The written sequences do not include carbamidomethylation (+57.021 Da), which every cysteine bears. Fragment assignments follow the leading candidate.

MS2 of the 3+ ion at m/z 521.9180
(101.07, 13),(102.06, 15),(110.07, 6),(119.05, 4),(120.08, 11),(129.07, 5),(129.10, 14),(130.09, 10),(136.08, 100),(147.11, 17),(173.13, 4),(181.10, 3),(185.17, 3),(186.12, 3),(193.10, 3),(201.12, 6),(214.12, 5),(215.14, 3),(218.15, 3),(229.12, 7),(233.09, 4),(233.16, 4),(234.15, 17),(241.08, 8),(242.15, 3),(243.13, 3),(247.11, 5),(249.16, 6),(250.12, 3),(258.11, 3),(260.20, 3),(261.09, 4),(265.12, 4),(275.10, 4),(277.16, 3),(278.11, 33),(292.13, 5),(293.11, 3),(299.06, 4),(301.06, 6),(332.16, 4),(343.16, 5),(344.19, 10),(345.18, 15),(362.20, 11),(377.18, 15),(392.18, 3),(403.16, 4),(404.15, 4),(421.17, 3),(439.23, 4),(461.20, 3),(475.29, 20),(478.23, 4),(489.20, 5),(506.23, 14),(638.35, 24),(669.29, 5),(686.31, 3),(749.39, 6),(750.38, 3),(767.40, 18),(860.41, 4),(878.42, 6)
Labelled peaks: 101.07 (immonium Q), 102.06 (immonium E), 129.10 (y1-H2O+), 130.09 (y1-NH3+), 136.08 (immonium Y), 147.11 (y1+), 186.12 (int(NV-CO)), 201.12 (int(VE-CO)), 214.12 (int(NV)), 229.12 (int(VE)), 234.15 (y2+), 242.15 (int(LQ)), 249.16 (int(YL-CO)), 250.12 (a2+), 258.11 (int(QE)), 261.09 (b2-NH3+), 265.12 (int(EY-CO)), 275.10 (int(EY-H2O)), 277.16 (int(YL)), 278.11 (b2+), 292.13 (int(YQ)), 293.11 (int(EY)), 343.16 (int(NVE)), 344.19 (y3-H2O+), 345.18 (y3-NH3+), 362.20 (y3+), 377.18 (b3+), 392.18 (int(VEY)), 403.16 (int(EYQ-H2O)), 421.17 (int(EYQ)), 439.23 (y7-H2O++), 475.29 (y4+), 478.23 (a4+), 489.20 (b4-NH3+), 506.23 (b4+), 638.35 (y5+), 669.29 (b5+), 749.39 (y6-H2O+), 767.40 (y6+), 878.42 (y7-NH3+)
Match: YNVEYQEYLQSK (prob. 0.99)
Calculated monoisotopic mass: 1562.7253 Da
Precursor mass error: +4.4 ppm
Share of listed intensity explained: 82%
Bonds covered: 10 of 11
Taxon: Homo sapiens
Residues whose order the peaks leave open: Y1-N2

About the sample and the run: The sample material stems from Homo sapiens. Experimental condition: material: colorectal tissue, microdissected cells (FFPE); clinical group: adenoma. Proteolytic enzyme: trypsin. Which fragmentation method? HCD.